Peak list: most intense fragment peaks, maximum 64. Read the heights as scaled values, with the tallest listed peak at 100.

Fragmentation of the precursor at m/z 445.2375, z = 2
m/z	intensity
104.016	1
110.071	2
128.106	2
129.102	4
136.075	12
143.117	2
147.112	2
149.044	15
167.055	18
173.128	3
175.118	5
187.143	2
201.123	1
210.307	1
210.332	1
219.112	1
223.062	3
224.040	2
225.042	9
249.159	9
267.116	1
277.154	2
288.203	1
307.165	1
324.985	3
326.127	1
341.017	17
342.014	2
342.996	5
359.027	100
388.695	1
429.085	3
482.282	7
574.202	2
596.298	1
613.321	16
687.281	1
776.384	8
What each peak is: 175.118 -> y1+, 288.203 -> y2+, 482.282 -> y4+, 613.321 -> y5+, 307.165 -> y5++, 776.384 -> y6+, 388.695 -> y6++, 277.154 -> b2+, 596.298 -> y5-NH3+, 249.159 -> a2+, 326.127 -> internal-MGH, 110.071 -> Imm-H, 136.075 -> Imm-Y
Ranking:
- IYMGHLR 99%
Formula: C40H64N12O9S | Precursor error: -4.0 ppm | Bonds covered: 5 of 6 | Neutral mass: 888.460 Da | Residues the ladder does not order: G4-H5

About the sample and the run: The peptides result from digestion with trypsin. These spectra were measured on Q Exactive HF.